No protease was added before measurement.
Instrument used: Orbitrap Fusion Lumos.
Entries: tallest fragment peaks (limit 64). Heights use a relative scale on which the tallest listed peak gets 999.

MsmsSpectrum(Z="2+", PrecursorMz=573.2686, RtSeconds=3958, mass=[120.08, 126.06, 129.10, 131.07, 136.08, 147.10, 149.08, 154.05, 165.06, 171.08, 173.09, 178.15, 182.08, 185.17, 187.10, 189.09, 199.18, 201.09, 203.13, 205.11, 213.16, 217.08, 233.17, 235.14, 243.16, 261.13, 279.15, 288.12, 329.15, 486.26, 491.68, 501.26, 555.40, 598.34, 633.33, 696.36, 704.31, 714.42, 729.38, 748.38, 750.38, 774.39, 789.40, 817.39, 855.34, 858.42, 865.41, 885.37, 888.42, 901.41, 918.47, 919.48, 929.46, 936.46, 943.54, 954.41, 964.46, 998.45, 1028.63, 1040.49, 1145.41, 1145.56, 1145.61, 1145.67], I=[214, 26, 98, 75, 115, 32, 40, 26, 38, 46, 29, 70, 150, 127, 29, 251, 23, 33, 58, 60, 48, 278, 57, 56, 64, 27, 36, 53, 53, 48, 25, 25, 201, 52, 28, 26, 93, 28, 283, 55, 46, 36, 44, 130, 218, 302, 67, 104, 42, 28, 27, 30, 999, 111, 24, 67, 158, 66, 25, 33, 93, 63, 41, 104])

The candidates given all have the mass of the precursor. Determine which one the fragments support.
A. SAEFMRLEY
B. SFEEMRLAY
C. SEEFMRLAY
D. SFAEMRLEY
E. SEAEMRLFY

E
The matched b and y ions number 4 for A, 2 for B, 4 for C, 2 for D and 11 for E.

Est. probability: 99%
Labelled peaks: y1 +Y 182.08; y2 +F 329.15; y4 +RL 598.34; y5 +M 729.38; y6 +E 858.42; y7 +A 929.46; b2 +SE 217.08; b3 +A 288.12; b6 +EMR 704.31; b7 +L 817.39; b8 +F 964.46; y8-H2O 1040.49; a2 189.09; a7 789.40; a8 936.46; int EA-CO 173.09; int EA 201.09; imm. F 120.08; imm. Y 136.08